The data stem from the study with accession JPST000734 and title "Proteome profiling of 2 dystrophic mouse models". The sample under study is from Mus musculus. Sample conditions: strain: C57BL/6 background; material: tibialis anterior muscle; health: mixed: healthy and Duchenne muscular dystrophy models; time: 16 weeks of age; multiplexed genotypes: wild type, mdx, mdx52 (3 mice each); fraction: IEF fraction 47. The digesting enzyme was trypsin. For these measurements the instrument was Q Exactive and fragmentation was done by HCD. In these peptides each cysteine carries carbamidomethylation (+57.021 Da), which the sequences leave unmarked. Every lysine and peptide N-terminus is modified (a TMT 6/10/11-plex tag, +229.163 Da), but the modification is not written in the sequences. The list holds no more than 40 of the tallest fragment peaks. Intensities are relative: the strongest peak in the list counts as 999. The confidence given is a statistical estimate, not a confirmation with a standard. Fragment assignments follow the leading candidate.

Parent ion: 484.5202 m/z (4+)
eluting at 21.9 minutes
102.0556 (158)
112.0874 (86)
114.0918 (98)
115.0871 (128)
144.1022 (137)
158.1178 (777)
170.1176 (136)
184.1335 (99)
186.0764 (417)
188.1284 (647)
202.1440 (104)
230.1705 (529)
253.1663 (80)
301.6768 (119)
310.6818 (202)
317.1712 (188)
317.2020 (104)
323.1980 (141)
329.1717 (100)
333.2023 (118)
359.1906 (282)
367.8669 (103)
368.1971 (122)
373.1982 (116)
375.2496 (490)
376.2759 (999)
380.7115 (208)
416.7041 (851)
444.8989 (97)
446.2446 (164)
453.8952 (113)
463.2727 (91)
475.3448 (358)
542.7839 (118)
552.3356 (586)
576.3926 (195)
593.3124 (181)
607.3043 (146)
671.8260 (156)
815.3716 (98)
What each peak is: {"E immonium": 102.0556, "R-NH3 immonium": 112.0874, "intact tag": 230.1705, "b3++": 301.6768, "b1+": 317.2020, "b4++": 359.1906, "b7+++": 367.8669, "y1+": 376.2759, "b5++": 416.7041, "b2+": 446.2446, "b9+++": 453.8952, "y2+": 475.3448, "b7-NH3++": 542.7839, "y7++": 552.3356, "y3+": 576.3926, "b8-NH3++": 607.3043, "b9-NH3++": 671.8260, "b5-NH3+": 815.3716}
Hits:
1. SERDDLREETVK (confidence 99%)
Mass error: +2.2 ppm; Explained intensity: 52%; Neutral mass: 1934.052 Da; Order not fixed by the main ion series: L6-R7